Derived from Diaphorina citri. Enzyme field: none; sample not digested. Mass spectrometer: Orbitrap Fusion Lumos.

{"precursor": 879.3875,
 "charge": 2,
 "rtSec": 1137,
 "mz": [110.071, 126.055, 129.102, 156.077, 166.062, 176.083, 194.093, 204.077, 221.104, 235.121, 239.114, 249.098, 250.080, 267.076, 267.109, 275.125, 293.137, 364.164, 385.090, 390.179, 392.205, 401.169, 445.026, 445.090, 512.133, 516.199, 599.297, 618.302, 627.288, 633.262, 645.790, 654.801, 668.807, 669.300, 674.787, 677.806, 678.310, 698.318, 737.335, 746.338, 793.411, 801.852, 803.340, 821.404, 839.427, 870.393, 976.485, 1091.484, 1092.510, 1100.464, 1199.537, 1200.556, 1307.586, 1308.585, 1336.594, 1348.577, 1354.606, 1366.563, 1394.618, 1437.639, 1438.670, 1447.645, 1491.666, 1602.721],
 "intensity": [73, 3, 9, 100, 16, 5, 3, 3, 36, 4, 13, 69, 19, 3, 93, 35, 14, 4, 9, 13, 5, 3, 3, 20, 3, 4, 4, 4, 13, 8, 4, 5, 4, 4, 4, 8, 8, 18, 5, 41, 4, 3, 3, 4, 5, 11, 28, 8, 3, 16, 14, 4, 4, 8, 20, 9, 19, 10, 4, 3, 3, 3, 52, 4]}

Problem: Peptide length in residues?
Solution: 15 residues in total.

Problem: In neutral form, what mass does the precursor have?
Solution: It is 1756.760 Da, since (m/z − 1.00728) × 2 gives that value.

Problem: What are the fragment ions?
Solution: 110.07: Imm-H | 156.08: y1 | 235.12: HP internal | 239.11: a2 | 249.10: b2-H2O | 267.11: b2 | 275.13: y2-H2O | 293.14: y2 | 364.16: b3 | 392.21: y3 | 401.17: PSTD internal | 516.20: PSTDD internal | 618.30: y5 | 645.79: y11-NH3 2+ | 674.79: b12-H2O 2+ | 737.34: y13-H2O 2+ | 746.34: y13 2+ | 801.85: b14 2+ | 870.39: prec-H2O 2+ | 976.49: y8 | 1307.59: y11 | 1348.58: b12-H2O | 1366.56: b12 | 1394.62: y12 | 1447.65: b13-H2O | 1491.67: y13 | 1602.72: b14

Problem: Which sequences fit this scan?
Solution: EHPSTDDMRAPEVHH - confident